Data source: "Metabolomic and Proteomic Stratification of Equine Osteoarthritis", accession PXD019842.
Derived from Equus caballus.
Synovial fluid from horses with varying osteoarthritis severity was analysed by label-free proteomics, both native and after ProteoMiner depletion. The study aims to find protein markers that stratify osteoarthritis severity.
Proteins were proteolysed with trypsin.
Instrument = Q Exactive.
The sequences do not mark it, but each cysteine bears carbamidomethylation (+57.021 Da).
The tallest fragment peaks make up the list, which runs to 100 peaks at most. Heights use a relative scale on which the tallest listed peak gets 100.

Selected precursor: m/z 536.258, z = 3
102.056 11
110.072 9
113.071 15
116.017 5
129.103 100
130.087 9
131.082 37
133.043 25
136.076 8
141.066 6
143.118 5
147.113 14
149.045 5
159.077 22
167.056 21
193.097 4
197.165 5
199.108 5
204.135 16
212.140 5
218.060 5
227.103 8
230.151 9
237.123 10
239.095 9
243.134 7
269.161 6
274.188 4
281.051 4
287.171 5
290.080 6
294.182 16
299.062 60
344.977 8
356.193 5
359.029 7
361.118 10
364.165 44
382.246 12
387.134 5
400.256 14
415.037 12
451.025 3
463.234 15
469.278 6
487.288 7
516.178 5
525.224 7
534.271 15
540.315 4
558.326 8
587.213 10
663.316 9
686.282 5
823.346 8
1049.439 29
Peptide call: ASGTKLPECEAVCGK
Conf.: 99%
Matched intensity: 61% | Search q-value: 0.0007 | Protein: Haptoglobin (LOC100067869, F6XWM5) | Position in protein: 97-111 | Species: Equus caballus | Neutral mass: 1605.752 Da | Residues whose order the peaks leave open: A1-S2, G3-L6, P7-E8
Peak labels: {"147.113": "y1", "204.135": "y2", "364.165": "y3", "463.234": "y4", "534.271": "y5", "663.316": "y6", "823.346": "y7", "1049.439": "y9", "525.224": "y9(2+)", "159.077": "b2", "558.326": "b6", "129.103": "y1-18", "130.087": "y1-17", "141.066": "b2-18", "540.315": "b6-18", "131.082": "a2", "269.161": "internal GTK-18", "287.171": "internal GTK", "361.118": "internal CEA", "387.134": "internal PEC", "400.256": "internal GTKL", "516.178": "internal PECE", "587.213": "internal PECEA", "686.282": "internal PECEAV", "102.056": "immonium E", "133.043": "immonium C(cam)"}